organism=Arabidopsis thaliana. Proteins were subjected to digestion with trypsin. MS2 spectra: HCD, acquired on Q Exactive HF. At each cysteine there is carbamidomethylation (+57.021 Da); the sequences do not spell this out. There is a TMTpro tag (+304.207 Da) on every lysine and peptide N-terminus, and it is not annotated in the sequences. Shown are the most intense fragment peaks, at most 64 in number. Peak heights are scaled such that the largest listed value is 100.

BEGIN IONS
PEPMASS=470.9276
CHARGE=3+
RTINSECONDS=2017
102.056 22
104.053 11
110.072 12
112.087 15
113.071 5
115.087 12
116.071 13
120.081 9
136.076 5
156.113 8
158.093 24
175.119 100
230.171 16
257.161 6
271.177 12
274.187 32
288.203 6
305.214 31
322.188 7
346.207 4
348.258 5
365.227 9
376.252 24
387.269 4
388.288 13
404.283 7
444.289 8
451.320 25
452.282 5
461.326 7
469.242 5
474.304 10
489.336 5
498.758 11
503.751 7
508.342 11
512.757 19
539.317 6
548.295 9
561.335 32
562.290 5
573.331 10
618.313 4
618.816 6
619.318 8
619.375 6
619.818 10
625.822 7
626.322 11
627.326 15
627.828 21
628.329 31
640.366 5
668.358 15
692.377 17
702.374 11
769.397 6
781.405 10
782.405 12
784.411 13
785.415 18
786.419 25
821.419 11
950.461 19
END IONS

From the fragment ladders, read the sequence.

Precursor record: m/z 470.9276 | charge 3+ | neutral mass 1409.761 Da.

In the y series, reading runs from the C-terminus and begins at water plus a proton (19.018):
y1 175.119: +156.101 = R
y2 288.203: +113.084 = L/I
y3 387.269: +99.066 = V
y4 474.304: +87.035 = S
y5 561.335: +87.031 = S
y6 692.377: +131.042 = M
y7 821.419: +129.042 = E
y8 950.461: +129.042 = E
Delta mass, final y ion to intact peptide (MH+): 460.31 = R with the terminal +304.21

Peptide matched to the spectrum: REEMSSVLR, computed mass 1409.762 Da. The steps do not tell L from I, so the letters chosen there are not shown by the ladders.

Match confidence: 99%
Fragment annotation:
* 102.06 = imm(E)
* 104.05 = imm(M)
* 112.09 = imm(R-NH3)
* 158.09 = y1-NH3
* 175.12 = y1
* 271.18 = y2-NH3
* 288.20 = y2
* 305.21 = intact tag
* 387.27 = y3
* 469.24 = b5++
* 474.30 = y4
* 503.75 = b6-H2O++
* 512.76 = b6++
* 561.34 = y5
* 562.29 = b7++
* 573.33 = b2-NH3
* 692.38 = y6
* 702.37 = b3-NH3
* 821.42 = y7
* 950.46 = y8